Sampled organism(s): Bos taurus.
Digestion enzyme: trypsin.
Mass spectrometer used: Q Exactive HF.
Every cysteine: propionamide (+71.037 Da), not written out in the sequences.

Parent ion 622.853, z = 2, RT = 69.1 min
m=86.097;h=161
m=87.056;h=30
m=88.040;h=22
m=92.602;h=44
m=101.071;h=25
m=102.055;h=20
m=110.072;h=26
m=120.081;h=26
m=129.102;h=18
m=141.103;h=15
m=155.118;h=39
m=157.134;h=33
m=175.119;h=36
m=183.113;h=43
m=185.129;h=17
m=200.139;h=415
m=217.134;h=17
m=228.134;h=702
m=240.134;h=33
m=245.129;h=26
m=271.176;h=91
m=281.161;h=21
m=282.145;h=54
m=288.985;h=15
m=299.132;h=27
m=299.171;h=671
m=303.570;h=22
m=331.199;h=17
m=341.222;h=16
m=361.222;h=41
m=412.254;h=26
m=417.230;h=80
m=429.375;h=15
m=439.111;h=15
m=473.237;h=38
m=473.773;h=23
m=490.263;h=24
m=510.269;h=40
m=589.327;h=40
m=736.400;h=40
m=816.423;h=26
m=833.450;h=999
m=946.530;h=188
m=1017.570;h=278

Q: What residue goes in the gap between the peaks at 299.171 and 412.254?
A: The difference is 113.083, which corresponds to leucine or isoleucine (L/I), residue mass 113.084.

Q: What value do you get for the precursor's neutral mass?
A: The value is 1243.691 Da, the product of (m/z − 1.00728) and 2.

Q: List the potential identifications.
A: NLALPFVEVSR (confidence 99%)

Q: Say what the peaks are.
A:
imm(L/I)	86.097
a1	87.056
imm(E)	102.055
imm(F)	120.081
int LA-CO	157.134
y1	175.119
int LA	185.129
a2	200.139
b2	228.134
y2-NH3	245.129
a3	271.176
b3-H2O	281.161
b3-NH3	282.145
b3	299.171
y3	361.222
b4	412.254
y7^2	417.230
y4-NH3	473.237
y8^2	473.773
y4	490.263
y5	589.327
y6	736.400
y7-NH3	816.423
y7	833.450
y8	946.530
y9	1017.570

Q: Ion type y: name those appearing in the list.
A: y1, y3, y4, y5, y6, y7, y8 and y9.

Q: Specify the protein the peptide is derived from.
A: Indoleamine 2,3-dioxygenase 2 (IDO2, E1BPE1), residues 110 to 120.

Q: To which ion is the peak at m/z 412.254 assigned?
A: The ion b4 accounts for m/z 412.254: the first 4 residues (NLAL), charge 1+.

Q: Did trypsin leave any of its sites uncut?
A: Missed cleavages: none.